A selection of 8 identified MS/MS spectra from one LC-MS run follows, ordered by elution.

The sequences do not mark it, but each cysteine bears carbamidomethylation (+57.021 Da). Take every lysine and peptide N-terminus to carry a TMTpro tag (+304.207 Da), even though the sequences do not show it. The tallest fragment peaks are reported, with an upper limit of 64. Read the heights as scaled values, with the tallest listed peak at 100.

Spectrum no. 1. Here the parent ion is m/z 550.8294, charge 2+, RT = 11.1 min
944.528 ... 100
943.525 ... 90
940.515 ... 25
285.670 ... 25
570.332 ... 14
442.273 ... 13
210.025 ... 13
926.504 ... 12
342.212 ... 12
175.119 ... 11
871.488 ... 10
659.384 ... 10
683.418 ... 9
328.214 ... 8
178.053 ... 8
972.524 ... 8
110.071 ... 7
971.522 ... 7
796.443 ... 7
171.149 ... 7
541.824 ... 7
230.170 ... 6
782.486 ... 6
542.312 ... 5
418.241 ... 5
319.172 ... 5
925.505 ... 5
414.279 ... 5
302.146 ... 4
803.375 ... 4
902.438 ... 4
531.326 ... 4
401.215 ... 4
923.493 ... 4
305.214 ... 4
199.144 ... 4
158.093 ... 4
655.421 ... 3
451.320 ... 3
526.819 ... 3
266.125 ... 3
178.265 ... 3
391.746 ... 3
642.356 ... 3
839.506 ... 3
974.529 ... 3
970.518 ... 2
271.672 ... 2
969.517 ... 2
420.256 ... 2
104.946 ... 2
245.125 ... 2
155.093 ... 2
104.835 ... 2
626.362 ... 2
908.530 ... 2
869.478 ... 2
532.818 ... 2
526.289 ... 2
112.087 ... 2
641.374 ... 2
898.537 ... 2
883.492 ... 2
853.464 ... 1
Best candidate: HQIVGSR - confident, 99%
Formula: C41[13C]7H82N14[15N]2O13; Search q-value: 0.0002; Measured neutral mass: 1099.644 Da
Assignments:
944.528 ... 100 [?]
943.525 ... 90 [?]
940.515 ... 25 [?]
285.670 ... 25 [?]
570.332 ... 14 [b2]
442.273 ... 13 [b1]
210.025 ... 13 [?]
926.504 ... 12 [?]
342.212 ... 12 [?]
175.119 ... 11 [y1]
871.488 ... 10 [?]
659.384 ... 10 [y6]
683.418 ... 9 [b3]
328.214 ... 8 [?]
178.053 ... 8 [?]
972.524 ... 8 [?]
110.071 ... 7 [imm(H)]
971.522 ... 7 [?]
796.443 ... 7 [?]
171.149 ... 7 [?]
541.824 ... 7 [parent-H2O^2]
230.170 ... 6 [?]
782.486 ... 6 [b4]
542.312 ... 5 [parent-NH3^2]
418.241 ... 5 [y4]
319.172 ... 5 [y3]
925.505 ... 5 [?]
414.279 ... 5 [a1]
302.146 ... 4 [y3-NH3]
803.375 ... 4 [?]
902.438 ... 4 [?]
531.326 ... 4 [y5]
401.215 ... 4 [y4-NH3]
923.493 ... 4 [?]
305.214 ... 4 [cleaved tag]
199.144 ... 4 [?]
158.093 ... 4 [y1-NH3]
655.421 ... 3 [a3]
451.320 ... 3 [?]
526.819 ... 3 [?]
266.125 ... 3 [?]
178.265 ... 3 [?]
391.746 ... 3 [b4^2]
642.356 ... 3 [y6-NH3]
839.506 ... 3 [b5]
974.529 ... 3 [?]
970.518 ... 2 [?]
271.672 ... 2 [?]
969.517 ... 2 [?]
420.256 ... 2 [b5^2]
104.946 ... 2 [?]
245.125 ... 2 [y2-NH3]
155.093 ... 2 [?]
104.835 ... 2 [?]
626.362 ... 2 [?]
908.530 ... 2 [b6-H2O]
869.478 ... 2 [?]
532.818 ... 2 [?]
526.289 ... 2 [?]
112.087 ... 2 [imm(R-NH3)]
641.374 ... 2 [y6-H2O]
898.537 ... 2 [?]
883.492 ... 2 [?]
853.464 ... 1 [?]

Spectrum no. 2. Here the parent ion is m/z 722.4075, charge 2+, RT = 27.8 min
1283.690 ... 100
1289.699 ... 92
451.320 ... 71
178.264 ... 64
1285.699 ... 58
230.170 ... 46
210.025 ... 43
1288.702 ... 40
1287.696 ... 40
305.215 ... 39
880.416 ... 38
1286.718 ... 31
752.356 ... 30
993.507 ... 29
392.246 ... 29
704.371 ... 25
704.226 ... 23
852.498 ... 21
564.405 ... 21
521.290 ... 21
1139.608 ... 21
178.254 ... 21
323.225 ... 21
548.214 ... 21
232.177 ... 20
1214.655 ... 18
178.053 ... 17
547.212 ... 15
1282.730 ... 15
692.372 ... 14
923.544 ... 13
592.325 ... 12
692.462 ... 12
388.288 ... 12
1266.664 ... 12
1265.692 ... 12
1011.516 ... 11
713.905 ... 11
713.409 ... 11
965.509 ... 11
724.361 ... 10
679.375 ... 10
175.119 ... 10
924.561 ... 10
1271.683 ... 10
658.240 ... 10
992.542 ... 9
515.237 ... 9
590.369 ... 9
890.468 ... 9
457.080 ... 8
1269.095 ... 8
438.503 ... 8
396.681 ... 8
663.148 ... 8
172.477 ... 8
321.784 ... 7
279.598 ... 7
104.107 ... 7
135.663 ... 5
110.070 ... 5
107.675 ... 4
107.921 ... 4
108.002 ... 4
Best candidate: SEACQLK - confident, 99%
Formula: C49[13C]14H108N12[15N]4O19S; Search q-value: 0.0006; Measured neutral mass: 1442.800 Da
Assignments:
1283.690 ... 100 [?]
1289.699 ... 92 [?]
451.320 ... 71 [y1]
178.264 ... 64 [?]
1285.699 ... 58 [?]
230.170 ... 46 [?]
210.025 ... 43 [?]
1288.702 ... 40 [?]
1287.696 ... 40 [?]
305.215 ... 39 [cleaved tag]
880.416 ... 38 [b5]
1286.718 ... 31 [?]
752.356 ... 30 [b4]
993.507 ... 29 [b6]
392.246 ... 29 [b1]
704.371 ... 25 [?]
704.226 ... 23 [?]
852.498 ... 21 [y4]
564.405 ... 21 [y2]
521.290 ... 21 [b2]
1139.608 ... 21 [?]
178.254 ... 21 [?]
323.225 ... 21 [?]
548.214 ... 21 [?]
232.177 ... 20 [?]
1214.655 ... 18 [?]
178.053 ... 17 [?]
547.212 ... 15 [?]
1282.730 ... 15 [?]
692.372 ... 14 [?]
923.544 ... 13 [?]
592.325 ... 12 [b3]
692.462 ... 12 [y3]
388.288 ... 12 [?]
1266.664 ... 12 [?]
1265.692 ... 12 [?]
1011.516 ... 11 [?]
713.905 ... 11 [parent-NH3^2]
713.409 ... 11 [parent-H2O^2]
965.509 ... 11 [a6]
724.361 ... 10 [a4]
679.375 ... 10 [?]
175.119 ... 10 [?]
924.561 ... 10 [?]
1271.683 ... 10 [?]
658.240 ... 10 [?]
992.542 ... 9 [?]
515.237 ... 9 [?]
590.369 ... 9 [?]
890.468 ... 9 [?]
457.080 ... 8 [?]
1269.095 ... 8 [?]
438.503 ... 8 [?]
396.681 ... 8 [?]
663.148 ... 8 [?]
172.477 ... 8 [?]
321.784 ... 7 [?]
279.598 ... 7 [?]
104.107 ... 7 [?]
135.663 ... 5 [?]
110.070 ... 5 [?]
107.675 ... 4 [?]
107.921 ... 4 [?]
108.002 ... 4 [?]

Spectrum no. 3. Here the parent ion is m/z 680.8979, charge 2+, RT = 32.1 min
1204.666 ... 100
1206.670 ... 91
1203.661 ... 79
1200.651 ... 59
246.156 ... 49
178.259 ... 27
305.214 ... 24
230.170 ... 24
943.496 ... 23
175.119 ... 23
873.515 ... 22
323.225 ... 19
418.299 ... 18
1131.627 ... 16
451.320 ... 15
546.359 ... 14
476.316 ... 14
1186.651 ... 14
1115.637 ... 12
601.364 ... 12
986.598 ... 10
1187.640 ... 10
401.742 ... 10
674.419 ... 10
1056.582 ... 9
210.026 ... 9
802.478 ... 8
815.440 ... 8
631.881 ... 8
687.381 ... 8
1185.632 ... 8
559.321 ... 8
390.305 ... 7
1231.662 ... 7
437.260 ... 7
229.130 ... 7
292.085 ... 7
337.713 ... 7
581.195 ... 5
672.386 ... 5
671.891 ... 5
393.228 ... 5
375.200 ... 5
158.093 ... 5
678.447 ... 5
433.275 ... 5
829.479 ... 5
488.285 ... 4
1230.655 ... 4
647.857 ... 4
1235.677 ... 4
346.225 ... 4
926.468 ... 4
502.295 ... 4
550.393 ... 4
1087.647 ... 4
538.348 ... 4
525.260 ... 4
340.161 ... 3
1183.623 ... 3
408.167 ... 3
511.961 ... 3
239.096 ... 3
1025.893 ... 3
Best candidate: LQQQALEAR - confident, 99%
Formula: C52[13C]7H102N16[15N]2O18; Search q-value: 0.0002; Measured neutral mass: 1359.781 Da
Assignments:
1204.666 ... 100 [?]
1206.670 ... 91 [?]
1203.661 ... 79 [?]
1200.651 ... 59 [?]
246.156 ... 49 [y2]
178.259 ... 27 [?]
305.214 ... 24 [cleaved tag]
230.170 ... 24 [?]
943.496 ... 23 [y8]
175.119 ... 23 [y1]
873.515 ... 22 [b5]
323.225 ... 19 [?]
418.299 ... 18 [b1]
1131.627 ... 16 [?]
451.320 ... 15 [?]
546.359 ... 14 [b2]
476.316 ... 14 [?]
1186.651 ... 14 [?]
1115.637 ... 12 [b7]
601.364 ... 12 [?]
986.598 ... 10 [b6]
1187.640 ... 10 [?]
401.742 ... 10 [?]
674.419 ... 10 [b3]
1056.582 ... 9 [?]
210.026 ... 9 [?]
802.478 ... 8 [b4]
815.440 ... 8 [y7]
631.881 ... 8 [?]
687.381 ... 8 [y6]
1185.632 ... 8 [?]
559.321 ... 8 [y5]
390.305 ... 7 [a1]
1231.662 ... 7 [?]
437.260 ... 7 [?]
229.130 ... 7 [y2-NH3]
292.085 ... 7 [?]
337.713 ... 7 [?]
581.195 ... 5 [?]
672.386 ... 5 [parent-NH3^2]
671.891 ... 5 [parent-H2O^2]
393.228 ... 5 [?]
375.200 ... 5 [y3]
158.093 ... 5 [y1-NH3]
678.447 ... 5 [?]
433.275 ... 5 [?]
829.479 ... 5 [?]
488.285 ... 4 [y4]
1230.655 ... 4 [?]
647.857 ... 4 [?]
1235.677 ... 4 [?]
346.225 ... 4 [?]
926.468 ... 4 [y8-NH3]
502.295 ... 4 [?]
550.393 ... 4 [?]
1087.647 ... 4 [a7]
538.348 ... 4 [?]
525.260 ... 4 [?]
340.161 ... 3 [?]
1183.623 ... 3 [?]
408.167 ... 3 [?]
511.961 ... 3 [?]
239.096 ... 3 [?]
1025.893 ... 3 [?]

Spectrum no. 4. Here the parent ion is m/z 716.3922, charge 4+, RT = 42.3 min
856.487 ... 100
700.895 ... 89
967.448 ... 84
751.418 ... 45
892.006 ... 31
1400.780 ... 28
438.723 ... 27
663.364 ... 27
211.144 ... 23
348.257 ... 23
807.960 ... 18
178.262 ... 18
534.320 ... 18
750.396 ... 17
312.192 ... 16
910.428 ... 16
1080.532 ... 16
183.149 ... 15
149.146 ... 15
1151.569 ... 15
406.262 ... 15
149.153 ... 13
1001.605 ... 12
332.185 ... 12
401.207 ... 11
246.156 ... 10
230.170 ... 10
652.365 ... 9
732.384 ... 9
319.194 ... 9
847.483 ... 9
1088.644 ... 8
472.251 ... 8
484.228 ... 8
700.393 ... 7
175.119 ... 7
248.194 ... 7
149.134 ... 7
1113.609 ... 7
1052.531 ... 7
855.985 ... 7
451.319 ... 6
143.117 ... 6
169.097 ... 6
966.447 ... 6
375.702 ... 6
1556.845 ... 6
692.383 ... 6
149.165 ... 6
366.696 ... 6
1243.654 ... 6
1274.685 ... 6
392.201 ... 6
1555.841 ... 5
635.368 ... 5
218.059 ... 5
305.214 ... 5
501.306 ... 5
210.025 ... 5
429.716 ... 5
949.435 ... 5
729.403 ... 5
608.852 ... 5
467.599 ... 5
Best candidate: TQESCGIAPLTPSQSPKPEAR - probable, 90%
Formula: C110[13C]14H206N30[15N]4O40S; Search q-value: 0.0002; Measured neutral mass: 2861.540 Da
Assignments:
856.487 ... 100 [y13^2]
700.895 ... 89 [y10^2]
967.448 ... 84 [b6]
751.418 ... 45 [y11^2]
892.006 ... 31 [y14^2]
1400.780 ... 28 [y10]
438.723 ... 27 [?]
663.364 ... 27 [b3]
211.144 ... 23 [internal PL]
348.257 ... 23 [?]
807.960 ... 18 [y12^2]
178.262 ... 18 [?]
534.320 ... 18 [b2]
750.396 ... 17 [b4]
312.192 ... 16 [internal PLT]
910.428 ... 16 [b5]
1080.532 ... 16 [b7]
183.149 ... 15 [internal PL-CO]
149.146 ... 15 [?]
1151.569 ... 15 [b8]
406.262 ... 15 [b1]
149.153 ... 13 [?]
1001.605 ... 12 [y6]
332.185 ... 12 [?]
401.207 ... 11 [?]
246.156 ... 10 [y2]
230.170 ... 10 [?]
652.365 ... 9 [y9^2]
732.384 ... 9 [b4-H2O]
319.194 ... 9 [?]
847.483 ... 9 [y13-H2O^2]
1088.644 ... 8 [y7]
472.251 ... 8 [y4]
484.228 ... 8 [?]
700.393 ... 7 [?]
175.119 ... 7 [y1]
248.194 ... 7 [?]
149.134 ... 7 [?]
1113.609 ... 7 [?]
1052.531 ... 7 [a7]
855.985 ... 7 [?]
451.319 ... 6 [?]
143.117 ... 6 [?]
169.097 ... 6 [internal AP]
966.447 ... 6 [?]
375.702 ... 6 [?]
1556.845 ... 6 [?]
692.383 ... 6 [y10-NH3^2]
149.165 ... 6 [?]
366.696 ... 6 [?]
1243.654 ... 6 [?]
1274.685 ... 6 [?]
392.201 ... 6 [?]
1555.841 ... 5 [?]
635.368 ... 5 [a3]
218.059 ... 5 [internal CG]
305.214 ... 5 [cleaved tag]
501.306 ... 5 [y6^2]
210.025 ... 5 [?]
429.716 ... 5 [?]
949.435 ... 5 [b6-H2O]
729.403 ... 5 [?]
608.852 ... 5 [y8^2]
467.599 ... 5 [y10^3]

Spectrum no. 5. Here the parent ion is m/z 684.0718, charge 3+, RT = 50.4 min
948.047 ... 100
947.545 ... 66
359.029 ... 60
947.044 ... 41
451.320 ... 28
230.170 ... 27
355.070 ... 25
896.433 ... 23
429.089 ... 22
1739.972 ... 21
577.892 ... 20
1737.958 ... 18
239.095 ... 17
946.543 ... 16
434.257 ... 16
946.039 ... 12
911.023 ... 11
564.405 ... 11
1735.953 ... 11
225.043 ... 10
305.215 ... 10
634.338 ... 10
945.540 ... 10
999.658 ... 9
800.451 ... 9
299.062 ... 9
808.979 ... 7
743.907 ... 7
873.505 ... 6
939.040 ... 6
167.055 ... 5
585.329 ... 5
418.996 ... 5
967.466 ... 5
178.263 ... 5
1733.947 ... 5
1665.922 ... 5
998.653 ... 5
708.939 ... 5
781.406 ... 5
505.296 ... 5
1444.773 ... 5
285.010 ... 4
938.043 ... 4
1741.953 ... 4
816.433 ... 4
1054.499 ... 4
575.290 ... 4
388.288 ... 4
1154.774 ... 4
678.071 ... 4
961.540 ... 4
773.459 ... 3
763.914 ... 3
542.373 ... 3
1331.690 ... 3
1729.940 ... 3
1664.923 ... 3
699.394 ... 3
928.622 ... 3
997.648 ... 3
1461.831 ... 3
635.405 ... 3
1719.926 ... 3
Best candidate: EAEFDASKIK - confident, 99%
Formula: C74[13C]21H155N15[15N]6O27; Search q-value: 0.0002; Measured neutral mass: 2049.194 Da
Assignments:
948.047 ... 100 [?]
947.545 ... 66 [?]
359.029 ... 60 [?]
947.044 ... 41 [?]
451.320 ... 28 [y1]
230.170 ... 27 [?]
355.070 ... 25 [?]
896.433 ... 23 [b5]
429.089 ... 22 [?]
1739.972 ... 21 [?]
577.892 ... 20 [y5^2]
1737.958 ... 18 [?]
239.095 ... 17 [?]
946.543 ... 16 [?]
434.257 ... 16 [b1]
946.039 ... 12 [?]
911.023 ... 11 [?]
564.405 ... 11 [y2]
1735.953 ... 11 [?]
225.043 ... 10 [?]
305.215 ... 10 [cleaved tag]
634.338 ... 10 [b3]
945.540 ... 10 [?]
999.658 ... 9 [?]
800.451 ... 9 [b9^2]
299.062 ... 9 [?]
808.979 ... 7 [y9^2]
743.907 ... 7 [b8^2]
873.505 ... 6 [?]
939.040 ... 6 [?]
167.055 ... 5 [?]
585.329 ... 5 [?]
418.996 ... 5 [?]
967.466 ... 5 [b6]
178.263 ... 5 [?]
1733.947 ... 5 [?]
1665.922 ... 5 [?]
998.653 ... 5 [?]
708.939 ... 5 [y7^2]
781.406 ... 5 [b4]
505.296 ... 5 [b2]
1444.773 ... 5 [?]
285.010 ... 4 [?]
938.043 ... 4 [?]
1741.953 ... 4 [?]
816.433 ... 4 [?]
1054.499 ... 4 [b7]
575.290 ... 4 [?]
388.288 ... 4 [?]
1154.774 ... 4 [y5]
678.071 ... 4 [parent-H2O^3]
961.540 ... 4 [?]
773.459 ... 3 [y8^2]
763.914 ... 3 [?]
542.373 ... 3 [y4^2]
1331.690 ... 3 [?]
1729.940 ... 3 [?]
1664.923 ... 3 [?]
699.394 ... 3 [?]
928.622 ... 3 [?]
997.648 ... 3 [?]
1461.831 ... 3 [?]
635.405 ... 3 [y6^2]
1719.926 ... 3 [?]

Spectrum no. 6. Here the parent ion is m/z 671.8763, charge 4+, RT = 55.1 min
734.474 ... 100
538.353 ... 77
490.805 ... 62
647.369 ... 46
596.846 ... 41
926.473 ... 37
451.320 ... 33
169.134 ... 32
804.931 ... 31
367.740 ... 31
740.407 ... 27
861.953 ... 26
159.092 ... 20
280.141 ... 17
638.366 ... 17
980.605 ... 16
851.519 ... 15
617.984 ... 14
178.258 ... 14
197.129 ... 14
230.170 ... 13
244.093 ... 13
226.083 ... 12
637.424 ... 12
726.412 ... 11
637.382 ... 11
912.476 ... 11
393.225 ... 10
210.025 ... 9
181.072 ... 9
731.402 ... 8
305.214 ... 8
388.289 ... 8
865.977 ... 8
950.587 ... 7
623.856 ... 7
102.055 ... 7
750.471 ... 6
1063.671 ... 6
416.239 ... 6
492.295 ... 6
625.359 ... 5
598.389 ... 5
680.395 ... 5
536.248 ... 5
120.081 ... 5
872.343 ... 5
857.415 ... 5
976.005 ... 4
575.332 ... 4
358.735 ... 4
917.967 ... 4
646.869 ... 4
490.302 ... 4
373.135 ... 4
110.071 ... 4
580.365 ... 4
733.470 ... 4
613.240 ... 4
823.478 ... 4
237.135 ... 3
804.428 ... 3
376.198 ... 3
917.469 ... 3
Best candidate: KQDPDTWENEVPVSK - confident, 99%
Formula: C101[13C]21H193N23[15N]6O37; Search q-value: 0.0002; Measured neutral mass: 2683.476 Da
Assignments:
734.474 ... 100 [y4]
538.353 ... 77 [y2]
490.805 ... 62 [b3^2]
647.369 ... 46 [b6^2]
596.846 ... 41 [b5^2]
926.473 ... 37 [b10^2]
451.320 ... 33 [y1]
169.134 ... 32 [internal VP-CO]
804.931 ... 31 [b8^2]
367.740 ... 31 [y4^2]
740.407 ... 27 [b7^2]
861.953 ... 26 [b9^2]
159.092 ... 20 [imm(W)]
280.141 ... 17 [?]
638.366 ... 17 [b6-H2O^2]
980.605 ... 16 [b3]
851.519 ... 15 [?]
617.984 ... 14 [?]
178.258 ... 14 [?]
197.129 ... 14 [internal VP]
230.170 ... 13 [?]
244.093 ... 13 [internal QD]
226.083 ... 12 [?]
637.424 ... 12 [y3]
726.412 ... 11 [?]
637.382 ... 11 [?]
912.476 ... 11 [?]
393.225 ... 10 [?]
210.025 ... 9 [?]
181.072 ... 9 [?]
731.402 ... 8 [b7-H2O^2]
305.214 ... 8 [cleaved tag]
388.289 ... 8 [?]
865.977 ... 8 [?]
950.587 ... 7 [?]
623.856 ... 7 [?]
102.055 ... 7 [imm(E)]
750.471 ... 6 [?]
1063.671 ... 6 [?]
416.239 ... 6 [?]
492.295 ... 6 [?]
625.359 ... 5 [?]
598.389 ... 5 [?]
680.395 ... 5 [?]
536.248 ... 5 [?]
120.081 ... 5 [?]
872.343 ... 5 [?]
857.415 ... 5 [?]
976.005 ... 4 [b11^2]
575.332 ... 4 [?]
358.735 ... 4 [y4-H2O^2]
917.967 ... 4 [b10-NH3^2]
646.869 ... 4 [?]
490.302 ... 4 [?]
373.135 ... 4 [internal ENE]
110.071 ... 4 [?]
580.365 ... 4 [?]
733.470 ... 4 [?]
613.240 ... 4 [?]
823.478 ... 4 [?]
237.135 ... 3 [?]
804.428 ... 3 [?]
376.198 ... 3 [?]
917.469 ... 3 [b10-H2O^2]

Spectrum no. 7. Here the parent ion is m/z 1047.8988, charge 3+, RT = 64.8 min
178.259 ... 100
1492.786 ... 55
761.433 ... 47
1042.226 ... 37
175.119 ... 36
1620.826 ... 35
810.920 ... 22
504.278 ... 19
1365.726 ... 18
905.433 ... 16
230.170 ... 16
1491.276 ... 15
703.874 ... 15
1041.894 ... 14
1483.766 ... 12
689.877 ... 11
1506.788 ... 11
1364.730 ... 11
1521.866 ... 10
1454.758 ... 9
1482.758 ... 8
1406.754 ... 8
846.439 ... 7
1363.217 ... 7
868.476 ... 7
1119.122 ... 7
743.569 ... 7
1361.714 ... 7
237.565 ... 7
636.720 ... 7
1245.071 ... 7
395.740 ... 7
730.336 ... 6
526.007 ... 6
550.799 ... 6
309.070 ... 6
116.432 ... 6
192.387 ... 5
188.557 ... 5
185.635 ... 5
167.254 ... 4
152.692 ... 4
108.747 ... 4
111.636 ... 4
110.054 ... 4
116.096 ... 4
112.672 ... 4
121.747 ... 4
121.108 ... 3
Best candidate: RQVQSLTCEVDALKGTNESLER - probable, 90%
Formula: C119[13C]14H227N35[15N]4O45S; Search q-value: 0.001; Measured neutral mass: 3140.675 Da
Assignments:
178.259 ... 100 [?]
1492.786 ... 55 [?]
761.433 ... 47 [y11^2]
1042.226 ... 37 [parent-NH3^3]
175.119 ... 36 [y1]
1620.826 ... 35 [b11]
810.920 ... 22 [b11^2]
504.278 ... 19 [y4]
1365.726 ... 18 [?]
905.433 ... 16 [y8]
230.170 ... 16 [?]
1491.276 ... 15 [?]
703.874 ... 15 [b9^2]
1041.894 ... 14 [parent-H2O^3]
1483.766 ... 12 [?]
689.877 ... 11 [?]
1506.788 ... 11 [?]
1364.730 ... 11 [?]
1521.866 ... 10 [y11]
1454.758 ... 9 [?]
1482.758 ... 8 [?]
1406.754 ... 8 [b9]
846.439 ... 7 [b12^2]
1363.217 ... 7 [b19^2]
868.476 ... 7 [y13^2]
1119.122 ... 7 [b14^2]
743.569 ... 7 [?]
1361.714 ... 7 [?]
237.565 ... 7 [?]
636.720 ... 7 [?]
1245.071 ... 7 [?]
395.740 ... 7 [?]
730.336 ... 6 [y6-NH3]
526.007 ... 6 [?]
550.799 ... 6 [?]
309.070 ... 6 [?]
116.432 ... 6 [?]
192.387 ... 5 [?]
188.557 ... 5 [?]
185.635 ... 5 [?]
167.254 ... 4 [?]
152.692 ... 4 [?]
108.747 ... 4 [?]
111.636 ... 4 [?]
110.054 ... 4 [?]
116.096 ... 4 [?]
112.672 ... 4 [?]
121.747 ... 4 [?]
121.108 ... 3 [?]

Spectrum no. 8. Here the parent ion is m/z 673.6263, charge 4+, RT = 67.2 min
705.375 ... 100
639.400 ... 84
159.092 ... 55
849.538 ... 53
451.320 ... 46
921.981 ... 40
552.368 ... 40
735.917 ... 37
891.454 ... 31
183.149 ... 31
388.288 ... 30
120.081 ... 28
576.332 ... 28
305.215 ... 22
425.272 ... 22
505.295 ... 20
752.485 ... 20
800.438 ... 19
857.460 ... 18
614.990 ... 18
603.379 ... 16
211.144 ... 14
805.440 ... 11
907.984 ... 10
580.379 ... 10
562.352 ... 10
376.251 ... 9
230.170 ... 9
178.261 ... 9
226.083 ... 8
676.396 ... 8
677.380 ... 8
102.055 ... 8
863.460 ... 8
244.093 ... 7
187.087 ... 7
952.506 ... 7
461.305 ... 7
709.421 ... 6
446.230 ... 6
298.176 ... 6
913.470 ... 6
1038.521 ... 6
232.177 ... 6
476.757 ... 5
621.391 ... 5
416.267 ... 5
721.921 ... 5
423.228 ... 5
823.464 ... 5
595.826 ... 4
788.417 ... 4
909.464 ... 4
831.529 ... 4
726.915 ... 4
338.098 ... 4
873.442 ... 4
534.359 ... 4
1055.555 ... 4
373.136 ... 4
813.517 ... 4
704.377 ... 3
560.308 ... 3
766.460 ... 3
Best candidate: AEAEWFKENEPLSTK - confident, 99%
Formula: C104[13C]21H194N22[15N]6O36; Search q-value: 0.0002; Measured neutral mass: 2690.476 Da
Assignments:
705.375 ... 100 [b4]
639.400 ... 84 [y3]
159.092 ... 55 [imm(W)]
849.538 ... 53 [y5]
451.320 ... 46 [y1]
921.981 ... 40 [b10^2]
552.368 ... 40 [y2]
735.917 ... 37 [b7^2]
891.454 ... 31 [b5]
183.149 ... 31 [internal PL-CO]
388.288 ... 30 [?]
120.081 ... 28 [imm(F)]
576.332 ... 28 [b3]
305.215 ... 22 [cleaved tag]
425.272 ... 22 [y5^2]
505.295 ... 20 [b2]
752.485 ... 20 [y4]
800.438 ... 19 [b8^2]
857.460 ... 18 [b9^2]
614.990 ... 18 [?]
603.379 ... 16 [?]
211.144 ... 14 [internal PL]
805.440 ... 11 [internal KENE]
907.984 ... 10 [?]
580.379 ... 10 [internal FK]
562.352 ... 10 [internal KE]
376.251 ... 9 [b1]
230.170 ... 9 [?]
178.261 ... 9 [?]
226.083 ... 8 [internal EN-H2O]
676.396 ... 8 [internal KEN]
677.380 ... 8 [a4]
102.055 ... 8 [imm(E)]
863.460 ... 8 [a5]
244.093 ... 7 [internal EN]
187.087 ... 7 [?]
952.506 ... 7 [?]
461.305 ... 7 [?]
709.421 ... 6 [internal FKE]
446.230 ... 6 [?]
298.176 ... 6 [internal PLS]
913.470 ... 6 [b10-NH3^2]
1038.521 ... 6 [b6]
232.177 ... 6 [?]
476.757 ... 5 [?]
621.391 ... 5 [y3-H2O]
416.267 ... 5 [y5-H2O^2]
721.921 ... 5 [?]
423.228 ... 5 [?]
823.464 ... 5 [internal FKEN]
595.826 ... 4 [?]
788.417 ... 4 [?]
909.464 ... 4 [?]
831.529 ... 4 [y5-H2O]
726.915 ... 4 [b7-H2O^2]
338.098 ... 4 [?]
873.442 ... 4 [b5-H2O]
534.359 ... 4 [y2-H2O]
1055.555 ... 4 [?]
373.136 ... 4 [internal ENE]
813.517 ... 4 [?]
704.377 ... 3 [?]
560.308 ... 3 [?]
766.460 ... 3 [internal WFK]

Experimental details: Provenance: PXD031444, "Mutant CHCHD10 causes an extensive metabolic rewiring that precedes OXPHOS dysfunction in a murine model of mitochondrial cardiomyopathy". Biological source: Mus musculus. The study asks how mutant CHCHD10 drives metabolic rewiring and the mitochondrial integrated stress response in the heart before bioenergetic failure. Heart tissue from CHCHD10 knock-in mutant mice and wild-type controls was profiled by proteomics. Experimental condition: material: heart. Digestion of the proteins employed trypsin. The instrument in this experiment was Orbitrap Fusion Lumos; ions were fragmented by HCD.